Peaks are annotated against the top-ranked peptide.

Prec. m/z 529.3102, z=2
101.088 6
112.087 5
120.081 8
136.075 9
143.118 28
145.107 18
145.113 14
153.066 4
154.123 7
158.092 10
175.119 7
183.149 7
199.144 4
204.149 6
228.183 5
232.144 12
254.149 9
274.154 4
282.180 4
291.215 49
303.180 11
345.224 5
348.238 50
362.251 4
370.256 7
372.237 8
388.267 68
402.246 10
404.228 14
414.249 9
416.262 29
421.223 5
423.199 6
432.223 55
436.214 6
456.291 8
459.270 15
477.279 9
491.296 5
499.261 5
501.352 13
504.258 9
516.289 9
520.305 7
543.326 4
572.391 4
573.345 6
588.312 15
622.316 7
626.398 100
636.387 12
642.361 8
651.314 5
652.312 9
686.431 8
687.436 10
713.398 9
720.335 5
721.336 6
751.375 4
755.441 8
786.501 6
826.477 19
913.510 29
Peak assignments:
  175.119 y1 +R
  345.224 y3 +LG
  416.262 y4 +A
  626.398 y6 +PL
  755.441 y7 +E
  232.144 b1 +[iTRAQ4plex]-S
  303.180 b2 +A
  432.223 b3 +E
  642.361 b5 +PL
  713.398 b6 +A
  826.477 b7 +L
  158.092 y1-NH3
  204.149 a1
  404.228 a3
  520.305 precursor-H2O++
  282.180 int. PLA
  112.087 Imm-R-NH3
ID: [iTRAQ4plex]-SAEPLALGR (confidence 0.99)
Formula: C43[13C]3H80N13[15N]O14 | Calculated monoisotopic mass: 1056.6049 Da | Precursor mass error: +0.9 ppm | Bond coverage: 7 of 8 | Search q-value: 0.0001 | Protein: Basement membrane-specific heparan sulfate proteoglycan core protein (HSPG2, P98160) | Location: 4004-4012

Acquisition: Organism of origin: Homo sapiens. Conditions of this sample: material: brain vessel tissue; groups in itraq mix: control and three intracranial aneurysm subgroups (pooled). Proteolytic enzyme: trypsin. Measured on LTQ Orbitrap (HCD).